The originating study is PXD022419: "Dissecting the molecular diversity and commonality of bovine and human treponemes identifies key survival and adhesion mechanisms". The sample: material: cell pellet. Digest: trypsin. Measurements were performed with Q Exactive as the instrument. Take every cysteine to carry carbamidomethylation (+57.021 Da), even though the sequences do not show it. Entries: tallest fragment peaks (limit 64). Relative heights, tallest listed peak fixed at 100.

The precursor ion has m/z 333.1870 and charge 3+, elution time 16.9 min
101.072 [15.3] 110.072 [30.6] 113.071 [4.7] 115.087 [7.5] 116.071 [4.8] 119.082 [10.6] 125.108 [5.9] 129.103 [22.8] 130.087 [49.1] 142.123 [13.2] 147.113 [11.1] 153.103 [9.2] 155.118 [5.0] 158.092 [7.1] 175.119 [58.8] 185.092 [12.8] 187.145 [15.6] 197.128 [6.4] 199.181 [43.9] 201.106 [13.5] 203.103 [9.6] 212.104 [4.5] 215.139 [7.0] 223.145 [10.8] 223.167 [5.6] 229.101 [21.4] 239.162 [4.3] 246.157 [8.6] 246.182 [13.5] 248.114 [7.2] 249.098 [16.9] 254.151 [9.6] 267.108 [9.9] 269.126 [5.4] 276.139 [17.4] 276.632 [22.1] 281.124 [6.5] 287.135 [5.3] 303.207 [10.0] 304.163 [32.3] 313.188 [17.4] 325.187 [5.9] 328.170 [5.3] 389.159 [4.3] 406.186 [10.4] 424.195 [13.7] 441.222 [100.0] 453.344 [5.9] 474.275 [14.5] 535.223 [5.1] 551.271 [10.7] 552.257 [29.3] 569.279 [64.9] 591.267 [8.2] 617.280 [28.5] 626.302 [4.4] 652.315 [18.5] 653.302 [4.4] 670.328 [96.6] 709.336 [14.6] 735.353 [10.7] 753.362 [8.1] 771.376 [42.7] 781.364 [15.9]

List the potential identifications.
- LLTTQHER [secure, 99%]

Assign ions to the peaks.
101.07: immonium Q
110.07: immonium H
158.09: y1-17
175.12: y1
185.09: internal TT-18
187.15: internal LT-28
197.13: internal LT-18
199.18: a2
203.10: internal TT
215.14: internal LT
249.10: internal HE-18
267.11: internal HE
276.14: y4-18(2+)
276.63: y4-17(2+)
287.14: y2-17
304.16: y2
424.20: y3-17
441.22: y3
551.27: y4-18
552.26: y4-17
569.28: y4
652.32: y5-18
653.30: y5-17
670.33: y5
753.36: y6-18
771.38: y6